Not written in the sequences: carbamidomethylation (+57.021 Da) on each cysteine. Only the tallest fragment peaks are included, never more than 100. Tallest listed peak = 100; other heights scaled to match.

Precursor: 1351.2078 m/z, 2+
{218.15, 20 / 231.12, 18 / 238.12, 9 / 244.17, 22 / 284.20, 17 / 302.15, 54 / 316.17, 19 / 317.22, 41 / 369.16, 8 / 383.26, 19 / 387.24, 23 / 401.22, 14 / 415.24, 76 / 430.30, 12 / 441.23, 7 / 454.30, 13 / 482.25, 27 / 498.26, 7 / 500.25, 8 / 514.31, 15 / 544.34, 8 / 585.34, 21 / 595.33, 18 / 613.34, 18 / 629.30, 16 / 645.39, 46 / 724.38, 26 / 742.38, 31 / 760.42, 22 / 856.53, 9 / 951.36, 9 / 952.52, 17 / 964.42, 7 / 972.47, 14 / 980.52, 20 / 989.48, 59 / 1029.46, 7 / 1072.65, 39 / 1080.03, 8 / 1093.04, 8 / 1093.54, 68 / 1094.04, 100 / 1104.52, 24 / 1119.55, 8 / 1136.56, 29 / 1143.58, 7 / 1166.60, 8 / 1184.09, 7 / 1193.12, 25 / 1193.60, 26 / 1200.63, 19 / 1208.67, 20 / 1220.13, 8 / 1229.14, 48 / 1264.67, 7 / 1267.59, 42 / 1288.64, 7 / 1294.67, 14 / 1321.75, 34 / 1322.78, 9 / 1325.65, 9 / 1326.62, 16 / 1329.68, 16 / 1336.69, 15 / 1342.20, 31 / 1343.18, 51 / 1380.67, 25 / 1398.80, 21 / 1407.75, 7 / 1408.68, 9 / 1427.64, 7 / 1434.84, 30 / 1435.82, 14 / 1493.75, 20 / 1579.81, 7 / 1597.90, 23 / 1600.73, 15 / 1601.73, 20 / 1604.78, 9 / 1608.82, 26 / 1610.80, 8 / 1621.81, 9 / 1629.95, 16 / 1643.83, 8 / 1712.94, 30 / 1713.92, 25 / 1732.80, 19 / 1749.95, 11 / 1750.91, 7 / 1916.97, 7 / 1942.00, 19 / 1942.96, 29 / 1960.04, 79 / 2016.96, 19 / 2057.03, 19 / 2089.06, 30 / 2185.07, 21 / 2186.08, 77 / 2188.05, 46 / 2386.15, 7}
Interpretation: IMGPTIEPIKQLLYDNDDTNIVAK (prob. 99%)
Calculated mass: 2700.4044 Da
Precursor error: -1.2 ppm
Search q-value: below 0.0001
Source protein: Neurexin-4 (NEMVEDRAFT_v1g240263, A7RRW5)
Position in protein: 1038-1061
Protein's organism: Nematostella vectensis
Neutral mass: 2700.401 Da
Order not fixed by the main ion series: P4-T5, P8-I9, N16-D17, A23-K24
Fragment annotation:
* 218.15 = y2
* 284.20 = int IVA
* 302.15 = b3
* 317.22 = y3
* 430.30 = y4
* 441.23 = int PTIE
* 482.25 = b5-H2O
* 500.25 = b5
* 544.34 = y5
* 585.34 = a6
* 595.33 = b6-H2O
* 613.34 = b6
* 645.39 = y6
* 724.38 = b7-H2O
* 742.38 = b7
* 760.42 = y7
* 952.52 = b9
* 972.47 = y9-NH3
* 980.52 = y17^2+
* 989.48 = y9
* 1104.52 = y10
* 1136.56 = b20^2+
* 1143.58 = y20-NH3^2+
* 1184.09 = b21-H2O^2+
* 1200.63 = y21^2+
* 1208.67 = b11
* 1220.13 = y22-H2O^2+
* 1229.14 = y22^2+
* 1267.59 = y11
* 1294.67 = y23^2+
* 1321.75 = b12
* 1342.20 = p-H2O^2+
* 1380.67 = y12
* 1434.84 = b13
* 1493.75 = y13
* 1597.90 = b14
* 1604.78 = y14-NH3
* 1621.81 = y14
* 1712.94 = b15
* 1942.00 = b17
* 1960.04 = y17
* 2057.03 = b18
* 2089.06 = y18

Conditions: Organism: Nematostella vectensis. Cleaved with trypsin. Acquisition: HCD on Q Exactive.